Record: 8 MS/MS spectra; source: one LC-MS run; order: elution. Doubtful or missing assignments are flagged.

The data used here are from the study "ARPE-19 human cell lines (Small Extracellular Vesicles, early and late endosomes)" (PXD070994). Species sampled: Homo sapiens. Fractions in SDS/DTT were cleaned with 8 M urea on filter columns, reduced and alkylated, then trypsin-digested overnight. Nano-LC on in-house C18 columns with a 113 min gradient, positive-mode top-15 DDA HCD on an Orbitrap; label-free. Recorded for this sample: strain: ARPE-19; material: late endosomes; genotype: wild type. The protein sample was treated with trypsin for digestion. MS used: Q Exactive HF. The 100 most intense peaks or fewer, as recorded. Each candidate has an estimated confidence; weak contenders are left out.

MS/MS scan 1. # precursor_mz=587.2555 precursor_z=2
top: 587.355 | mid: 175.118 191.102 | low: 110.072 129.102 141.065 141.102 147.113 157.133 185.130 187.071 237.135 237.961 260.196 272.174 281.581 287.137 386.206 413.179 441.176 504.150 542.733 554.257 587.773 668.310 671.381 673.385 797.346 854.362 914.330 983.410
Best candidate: SSEHINEGETA - 0.99
Fragment annotation:
m/z 191.102: y2
m/z 441.176: b4
m/z 554.257: b5
m/z 668.310: b6
m/z 797.346: b7
m/z 854.362: b8
m/z 983.410: b9
m/z 542.733: b10++
m/z 413.179: a4
m/z 187.071: internal-EG
m/z 110.072: H immonium

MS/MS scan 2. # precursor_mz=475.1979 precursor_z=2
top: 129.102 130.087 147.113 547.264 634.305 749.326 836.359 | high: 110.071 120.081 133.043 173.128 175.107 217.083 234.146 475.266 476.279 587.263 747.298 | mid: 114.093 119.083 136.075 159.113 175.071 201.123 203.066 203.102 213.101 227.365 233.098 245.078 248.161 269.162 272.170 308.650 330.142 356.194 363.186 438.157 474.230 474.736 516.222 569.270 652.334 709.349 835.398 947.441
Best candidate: TTC(cam)AC(cam)SHL - 0.90
Fragment annotation:
m/z 269.162: y2
m/z 356.194: y3
m/z 516.222: y4
m/z 587.263: y5
m/z 747.298: y6
m/z 203.102: b2
m/z 114.093: y1-H2O
m/z 175.107: a2
m/z 110.071: H immonium
m/z 133.043: C(cam) immonium

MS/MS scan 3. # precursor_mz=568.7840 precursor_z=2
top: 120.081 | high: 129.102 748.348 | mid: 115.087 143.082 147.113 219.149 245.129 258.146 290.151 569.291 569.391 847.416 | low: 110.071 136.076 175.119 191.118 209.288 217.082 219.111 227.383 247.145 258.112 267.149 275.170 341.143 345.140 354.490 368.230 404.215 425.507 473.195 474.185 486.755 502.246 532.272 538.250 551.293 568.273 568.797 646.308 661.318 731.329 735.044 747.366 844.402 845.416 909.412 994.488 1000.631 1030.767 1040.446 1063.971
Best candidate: AAFVSEQQ(deam)QK - 0.90 or AAFVSEQQQ(deam)K - 0.05
The fragments leave the site open.
Fragment annotation (first sequence):
m/z 147.113: y1
m/z 275.170: y2
m/z 404.215: y3
m/z 532.272: y4
m/z 661.318: y5
m/z 748.348: y6
m/z 847.416: y7
m/z 994.488: y8
m/z 143.082: b2
m/z 290.151: b3
m/z 129.102: y1-H2O
m/z 258.146: y2-NH3
m/z 731.329: y6-NH3
m/z 115.087: a2
m/z 217.082: internal-SE
m/z 219.149: internal-FV-CO
m/z 247.145: internal-FV
m/z 345.140: internal-SEQ
m/z 474.185: internal-SEQQ(deam)
m/z 120.081: F immonium

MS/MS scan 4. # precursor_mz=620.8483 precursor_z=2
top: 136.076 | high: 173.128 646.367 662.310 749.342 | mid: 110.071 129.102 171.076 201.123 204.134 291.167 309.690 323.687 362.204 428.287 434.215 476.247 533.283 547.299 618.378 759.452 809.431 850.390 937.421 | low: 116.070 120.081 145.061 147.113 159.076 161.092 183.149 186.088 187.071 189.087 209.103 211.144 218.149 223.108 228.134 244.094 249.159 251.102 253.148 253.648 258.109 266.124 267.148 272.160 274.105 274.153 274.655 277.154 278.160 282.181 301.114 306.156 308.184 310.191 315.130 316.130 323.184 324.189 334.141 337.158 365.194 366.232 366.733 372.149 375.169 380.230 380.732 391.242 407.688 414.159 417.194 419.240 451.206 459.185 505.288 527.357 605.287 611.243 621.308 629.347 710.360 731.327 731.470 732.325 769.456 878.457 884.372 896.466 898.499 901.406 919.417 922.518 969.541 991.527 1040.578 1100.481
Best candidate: TVAAENQVPLAK - 0.90
Fragment annotation:
m/z 147.113: y1
m/z 218.149: y2
m/z 428.287: y4
m/z 527.357: y5
m/z 769.456: y7
m/z 898.499: y8
m/z 969.541: y9
m/z 1040.578: y10
m/z 201.123: b2
m/z 272.160: b3
m/z 129.102: y1-H2O
m/z 173.128: a2

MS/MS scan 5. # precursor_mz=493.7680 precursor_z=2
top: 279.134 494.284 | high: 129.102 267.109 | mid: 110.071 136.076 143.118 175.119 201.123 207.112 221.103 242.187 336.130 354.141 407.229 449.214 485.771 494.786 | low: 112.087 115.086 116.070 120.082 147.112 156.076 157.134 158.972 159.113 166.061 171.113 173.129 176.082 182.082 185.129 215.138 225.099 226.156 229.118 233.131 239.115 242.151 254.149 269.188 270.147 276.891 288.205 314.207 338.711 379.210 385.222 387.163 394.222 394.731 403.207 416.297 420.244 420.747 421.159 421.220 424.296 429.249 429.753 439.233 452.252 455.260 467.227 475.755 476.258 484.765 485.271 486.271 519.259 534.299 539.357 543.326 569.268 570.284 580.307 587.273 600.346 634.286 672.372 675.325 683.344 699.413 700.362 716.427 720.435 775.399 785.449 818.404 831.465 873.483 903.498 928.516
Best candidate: EHSLIKPY - 0.99
Fragment annotation:
m/z 182.082: y1
m/z 279.134: y2
m/z 407.229: y3
m/z 720.435: y6
m/z 429.249: y7++
m/z 267.109: b2
m/z 354.141: b3
m/z 467.227: b4
m/z 580.307: b5
m/z 420.244: y7-H2O++
m/z 336.130: b3-H2O
m/z 449.214: b4-H2O
m/z 394.222: b7-H2O++
m/z 239.115: a2
m/z 439.233: a4
m/z 484.765: parent-H2O++
m/z 173.129: internal-SL-CO
m/z 201.123: internal-SL
m/z 225.099: internal-HS
m/z 226.156: internal-KP
m/z 242.187: internal-IK
m/z 314.207: internal-SLI
m/z 110.071: H immonium
m/z 136.076: Y immonium
m/z 420.747: y7-H2O++ iso1
m/z 429.753: y7++ iso1
m/z 485.271: parent-H2O++ iso1

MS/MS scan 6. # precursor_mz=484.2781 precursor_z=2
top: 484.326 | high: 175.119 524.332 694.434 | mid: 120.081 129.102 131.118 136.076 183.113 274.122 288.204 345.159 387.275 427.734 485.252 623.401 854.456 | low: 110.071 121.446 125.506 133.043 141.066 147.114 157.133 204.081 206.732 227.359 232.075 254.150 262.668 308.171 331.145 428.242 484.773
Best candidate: LC(cam)AVHVIR - 0.99
Fragment annotation:
m/z 175.119: y1
m/z 288.204: y2
m/z 387.275: y3
m/z 524.332: y4
m/z 262.668: y4++
m/z 623.401: y5
m/z 694.434: y6
m/z 854.456: y7
m/z 427.734: y7++
m/z 274.122: b2
m/z 345.159: b3
m/z 204.081: internal-C(cam)A-CO
m/z 232.075: internal-C(cam)A
m/z 308.171: internal-AVH
m/z 331.145: internal-C(cam)AV
m/z 110.071: H immonium
m/z 133.043: C(cam) immonium

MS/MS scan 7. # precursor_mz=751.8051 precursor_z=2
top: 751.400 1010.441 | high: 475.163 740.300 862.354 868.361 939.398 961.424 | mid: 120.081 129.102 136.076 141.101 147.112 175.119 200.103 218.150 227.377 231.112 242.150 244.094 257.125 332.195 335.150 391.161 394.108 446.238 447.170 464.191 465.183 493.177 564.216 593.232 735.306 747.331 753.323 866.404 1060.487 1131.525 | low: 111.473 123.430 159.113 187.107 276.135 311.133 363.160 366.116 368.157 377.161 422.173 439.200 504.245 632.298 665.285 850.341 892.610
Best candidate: C(pyrocam)YSVAAQFEEC(cam)R - 0.70 or other - 0.30
Fragment annotation:
m/z 175.119: y1
m/z 335.150: y2
m/z 464.191: y3
m/z 593.232: y4
m/z 740.300: y5
m/z 868.361: y6
m/z 939.398: y7
m/z 1010.441: y8
m/z 394.108: b3
m/z 493.177: b4
m/z 564.216: b5
m/z 447.170: y3-NH3
m/z 850.341: y6-H2O
m/z 475.163: b4-H2O
m/z 366.116: a3
m/z 465.183: a4
m/z 159.113: internal-SV-CO
m/z 187.107: internal-SV
m/z 200.103: internal-AQ
m/z 242.150: internal-VAA
m/z 276.135: internal-QF
m/z 120.081: F immonium
m/z 136.076: Y immonium

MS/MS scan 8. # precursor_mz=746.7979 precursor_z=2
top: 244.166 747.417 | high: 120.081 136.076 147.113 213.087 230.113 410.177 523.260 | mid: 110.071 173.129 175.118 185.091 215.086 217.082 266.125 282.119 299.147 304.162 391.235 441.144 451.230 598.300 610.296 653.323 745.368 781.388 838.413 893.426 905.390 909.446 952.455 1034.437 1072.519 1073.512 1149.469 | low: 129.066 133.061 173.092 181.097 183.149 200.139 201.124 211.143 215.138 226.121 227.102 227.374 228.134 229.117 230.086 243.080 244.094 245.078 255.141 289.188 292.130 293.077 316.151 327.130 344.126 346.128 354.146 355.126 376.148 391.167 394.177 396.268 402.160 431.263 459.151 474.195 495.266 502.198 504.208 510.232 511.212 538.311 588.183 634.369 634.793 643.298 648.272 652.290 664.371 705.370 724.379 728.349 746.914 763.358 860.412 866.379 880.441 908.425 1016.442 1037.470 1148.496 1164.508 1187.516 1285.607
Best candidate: C(pyrocam)VTDEC(cam)FFFER - 0.75 or other - 0.25
Fragment annotation:
m/z 175.118: y1
m/z 304.162: y2
m/z 451.230: y3
m/z 598.300: y4
m/z 905.390: y6
m/z 1034.437: y7
m/z 1149.469: y8
m/z 243.080: b2
m/z 344.126: b3
m/z 459.151: b4
m/z 728.349: y5-NH3
m/z 1016.442: y7-H2O
m/z 441.144: b4-H2O
m/z 215.086: a2
m/z 120.081: F immonium